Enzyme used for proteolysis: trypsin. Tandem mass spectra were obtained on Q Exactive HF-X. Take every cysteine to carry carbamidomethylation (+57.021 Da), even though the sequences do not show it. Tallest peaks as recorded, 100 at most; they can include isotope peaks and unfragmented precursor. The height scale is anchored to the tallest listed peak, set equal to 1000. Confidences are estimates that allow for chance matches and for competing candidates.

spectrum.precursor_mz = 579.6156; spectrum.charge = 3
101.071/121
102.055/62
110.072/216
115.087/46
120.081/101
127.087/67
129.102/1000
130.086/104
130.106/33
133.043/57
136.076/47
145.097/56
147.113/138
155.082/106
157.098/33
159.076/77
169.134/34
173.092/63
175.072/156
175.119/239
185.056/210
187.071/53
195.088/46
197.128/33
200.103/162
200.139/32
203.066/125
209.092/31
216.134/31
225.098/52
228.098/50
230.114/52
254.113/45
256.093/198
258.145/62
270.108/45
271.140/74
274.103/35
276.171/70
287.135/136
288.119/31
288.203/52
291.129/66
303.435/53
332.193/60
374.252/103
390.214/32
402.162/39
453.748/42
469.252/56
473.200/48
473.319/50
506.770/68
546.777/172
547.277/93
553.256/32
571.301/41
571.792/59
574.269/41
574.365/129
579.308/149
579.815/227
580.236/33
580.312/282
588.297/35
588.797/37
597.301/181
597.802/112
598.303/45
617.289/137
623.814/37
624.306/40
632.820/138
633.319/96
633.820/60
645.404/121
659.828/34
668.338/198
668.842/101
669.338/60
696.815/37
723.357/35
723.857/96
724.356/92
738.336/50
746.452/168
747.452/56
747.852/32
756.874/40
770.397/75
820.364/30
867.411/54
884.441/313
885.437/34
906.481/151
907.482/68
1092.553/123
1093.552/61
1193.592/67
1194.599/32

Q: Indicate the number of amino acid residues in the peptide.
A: A total of 17 residues.

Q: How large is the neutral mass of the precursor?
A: In daltons, 1735.825, from (m/z − 1.00728) × 3.

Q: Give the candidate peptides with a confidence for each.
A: DSAQAATGECTATVAKR (near certain, 99%)

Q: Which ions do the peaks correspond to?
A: 101.071 -> imm(Q) | 102.055 -> imm(E) | 133.043 -> imm(C(cam)) | 175.072 -> a2 | 175.119 -> y1 | 185.056 -> b2-18 | 203.066 -> b2 | 230.114 -> ATG internal | 256.093 -> b3-18 | 270.108 -> TGE-18 internal | 271.140 -> AQA internal | 274.103 -> b3 | 287.135 -> SAQ internal | 288.119 -> TGE internal | 374.252 -> y3 | 402.162 -> b4 | 453.748 -> y8(2+) | 473.200 -> b5 | 473.319 -> y4 | 546.777 -> y10(2+) | 547.277 -> y10(2+) 13C | 574.365 -> y5 | 588.297 -> y11-18(2+) | 588.797 -> y11-18(2+) 13C | 597.301 -> y11(2+) | 597.802 -> y11(2+) 13C | 598.303 -> y11(2+) 13C2 | 623.814 -> y12-18(2+) | 624.306 -> y12-17(2+) | 632.820 -> y12(2+) | 633.319 -> y12(2+) 13C | 633.820 -> y12(2+) 13C2 | 645.404 -> y6 | 659.828 -> y13-17(2+) | 668.338 -> y13(2+) | 668.842 -> y13(2+) 13C | 669.338 -> y13(2+) 13C2 | 723.357 -> y14-18(2+) | 723.857 -> y14-17(2+) | 724.356 -> y14-17(2+) 13C | 746.452 -> y7 | 747.452 -> y7 13C | 906.481 -> y8 | 907.482 -> y8 13C | 1092.553 -> y10 | 1093.552 -> y10 13C | 1193.592 -> y11 | 1194.599 -> y11 13C
Apparently also in the isolation window: FKNGMLHGQK, 2+, precursor 580.31. Ions: 147.113 -> y1 | 276.171 -> b2 | 332.193 -> y3 | 390.214 -> b3 | 469.252 -> y4 | 770.397 -> y7 | 884.441 -> y8 | 885.437 -> b8